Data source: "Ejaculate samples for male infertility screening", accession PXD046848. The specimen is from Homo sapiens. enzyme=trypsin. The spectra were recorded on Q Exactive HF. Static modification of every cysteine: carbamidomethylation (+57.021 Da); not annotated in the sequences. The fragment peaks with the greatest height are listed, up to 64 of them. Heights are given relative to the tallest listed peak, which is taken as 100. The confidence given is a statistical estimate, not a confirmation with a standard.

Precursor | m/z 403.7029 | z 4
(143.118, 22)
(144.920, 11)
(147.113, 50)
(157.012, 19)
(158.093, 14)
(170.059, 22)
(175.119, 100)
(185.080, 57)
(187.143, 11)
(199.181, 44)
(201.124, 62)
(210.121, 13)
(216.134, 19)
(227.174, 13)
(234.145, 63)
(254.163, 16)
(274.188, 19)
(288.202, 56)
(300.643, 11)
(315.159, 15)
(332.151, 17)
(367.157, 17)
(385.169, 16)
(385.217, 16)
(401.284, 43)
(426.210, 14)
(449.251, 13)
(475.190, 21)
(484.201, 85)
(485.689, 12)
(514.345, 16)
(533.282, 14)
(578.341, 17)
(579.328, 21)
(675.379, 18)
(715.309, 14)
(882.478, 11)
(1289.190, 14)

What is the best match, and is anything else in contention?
{"RPGDDSSHDLMLLR": 0.99}

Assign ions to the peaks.
175.119 is y(1), 288.202 is y(2), 401.284 is y(3), 449.251 is y(7)++, 254.163 is b(2), 426.210 is b(4), 715.309 is b(7), 484.201 is b(9)++, 158.093 is y(1)-NH3, 475.190 is b(9)-H2O++